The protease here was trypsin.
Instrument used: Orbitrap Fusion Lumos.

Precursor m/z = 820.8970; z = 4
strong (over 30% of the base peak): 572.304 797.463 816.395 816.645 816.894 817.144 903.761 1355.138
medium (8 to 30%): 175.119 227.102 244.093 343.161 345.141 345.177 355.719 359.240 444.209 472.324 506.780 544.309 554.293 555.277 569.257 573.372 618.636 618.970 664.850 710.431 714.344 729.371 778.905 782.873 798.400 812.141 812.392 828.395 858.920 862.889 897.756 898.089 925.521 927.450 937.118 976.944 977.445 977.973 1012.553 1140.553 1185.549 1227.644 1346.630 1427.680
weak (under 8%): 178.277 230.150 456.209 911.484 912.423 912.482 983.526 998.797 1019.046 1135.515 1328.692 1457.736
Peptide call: KTDQVPEINDWTHC(cam)VETSQSQSHTLAIR [99%]
Modified residues: carbamidomethylation on C14
Precursor mass error: +0.3 ppm
Share of listed intensity explained: 91%
Residues the ladder does not order: K1-T2, Q4-V5, P6-E7, N9-D10, S18-Q19, A26-I27
Fragment assignments: y1 (175.119) | int. PE (227.102) | b2 (230.150) | int. DQ (244.093) | int. DQV (343.161) | int. TDQ (345.141) | b3 (345.177) | y6++ (355.719) | y3 (359.240) | int. TDQV (444.209) | b4-NH3 (456.209) | y4 (472.324) | y9++ (506.780) | a5 (544.309) | b5-H2O (554.293) | b5-NH3 (555.277) | int. PEIND (569.257) | b5 (572.304) | y5 (573.372) | y16+++ (618.636) | y16+++ iso1 (618.970) | y12++ (664.850) | y6 (710.431) | b12++ (714.344) | y13++ (729.371) | y14++ (778.905) | b13++ (782.873) | y7 (797.463) | b7 (798.400) | parent-H2O++++ (816.395) | parent-NH3++++ (816.645) | parent-NH3++++ iso1 (816.894) | parent-NH3++++ iso2 (817.144) | y21+++ (828.395) | y15++ (858.920) | b14++ (862.889) | y23+++ (903.761) | b8 (911.484) | b15++ (912.423) | b8 iso1 (912.482) | y8 (925.521) | y16++ (927.450) | b16++ (976.944) | b16++ iso1 (977.445) | y17++ (977.973) | y9 (1012.553) | b10 (1140.553) | y20++ (1185.549) | y11 (1227.644) | y12 (1328.692) | y23-NH3++ (1346.630) | y23++ (1355.138) | b12 (1427.680) | y13 (1457.736)